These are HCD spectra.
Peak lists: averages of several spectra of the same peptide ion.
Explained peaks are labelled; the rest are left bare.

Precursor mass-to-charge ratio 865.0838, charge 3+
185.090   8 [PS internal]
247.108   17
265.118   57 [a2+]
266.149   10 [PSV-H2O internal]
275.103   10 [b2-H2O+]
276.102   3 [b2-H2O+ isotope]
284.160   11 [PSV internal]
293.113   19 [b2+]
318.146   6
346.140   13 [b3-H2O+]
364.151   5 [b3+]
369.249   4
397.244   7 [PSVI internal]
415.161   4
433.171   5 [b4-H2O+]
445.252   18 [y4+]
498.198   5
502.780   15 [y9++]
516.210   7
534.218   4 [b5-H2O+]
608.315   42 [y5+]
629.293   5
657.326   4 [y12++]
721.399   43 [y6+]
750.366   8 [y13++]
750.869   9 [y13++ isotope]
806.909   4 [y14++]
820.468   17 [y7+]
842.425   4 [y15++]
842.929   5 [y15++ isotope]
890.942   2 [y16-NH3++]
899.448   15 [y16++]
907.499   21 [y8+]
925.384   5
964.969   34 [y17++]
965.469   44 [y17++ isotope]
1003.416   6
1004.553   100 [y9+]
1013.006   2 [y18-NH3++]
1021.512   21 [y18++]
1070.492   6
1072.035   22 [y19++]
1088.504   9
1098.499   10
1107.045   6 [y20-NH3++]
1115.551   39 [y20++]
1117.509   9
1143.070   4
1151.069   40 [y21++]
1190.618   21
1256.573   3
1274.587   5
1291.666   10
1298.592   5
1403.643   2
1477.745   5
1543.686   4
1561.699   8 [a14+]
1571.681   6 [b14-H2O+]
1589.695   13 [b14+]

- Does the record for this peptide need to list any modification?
  Yes, modified as follows: a sodium ion in place of a proton on E14.

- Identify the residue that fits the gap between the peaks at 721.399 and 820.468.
  For a gap of 99.069, the match is valine (V), with residue mass 99.068.

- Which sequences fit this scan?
  EYASTIMNAIWTGEPSVIYGNVR with a sodium ion in place of a proton (+21.982 Da); the site is not settled
Match probability: 99%